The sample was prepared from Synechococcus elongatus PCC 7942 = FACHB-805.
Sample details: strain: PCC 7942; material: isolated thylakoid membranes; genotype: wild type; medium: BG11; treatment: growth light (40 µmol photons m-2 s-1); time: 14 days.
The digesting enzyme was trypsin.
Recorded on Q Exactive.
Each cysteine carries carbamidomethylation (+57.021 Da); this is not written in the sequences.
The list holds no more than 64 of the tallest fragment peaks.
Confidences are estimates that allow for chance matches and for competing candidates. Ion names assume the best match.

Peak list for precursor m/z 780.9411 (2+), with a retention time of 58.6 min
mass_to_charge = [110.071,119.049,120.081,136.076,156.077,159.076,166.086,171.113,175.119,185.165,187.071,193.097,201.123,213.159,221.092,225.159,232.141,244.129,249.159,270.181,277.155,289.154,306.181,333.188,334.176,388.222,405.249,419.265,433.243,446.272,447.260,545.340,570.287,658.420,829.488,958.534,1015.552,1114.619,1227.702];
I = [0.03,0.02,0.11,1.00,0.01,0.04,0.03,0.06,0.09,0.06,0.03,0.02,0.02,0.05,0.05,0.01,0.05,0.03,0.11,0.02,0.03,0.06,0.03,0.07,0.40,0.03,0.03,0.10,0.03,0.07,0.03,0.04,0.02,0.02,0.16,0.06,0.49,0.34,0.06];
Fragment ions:
immonium Y 136.076
int TG 159.076
b2+ 171.113
y1+ 175.119
int IV-CO 185.165
int GE 187.071
int GY-CO 193.097
int IV 213.159
int GY 221.092
y2+ 232.141
int YI-CO 249.159
int IVG 270.181
int YI 277.155
a3+ 306.181
y3+ 333.188
b3+ 334.176
a4+ 419.265
int GYIV 433.243
y4+ 446.272
b4+ 447.260
y5+ 545.340
y6+ 658.420
y8+ 829.488
y9+ 958.534
y10+ 1015.552
y11+ 1114.619
y12+ 1227.702
Candidate sequences:
1) LGYIVGEGNLVLTGR (99%)
Modified residues: none
Elemental formula: C70H117N19O21
Monoisotopic mass: 1559.8671 Da
Explained intensity: 89%
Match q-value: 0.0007
Neutral mass: 1559.868 Da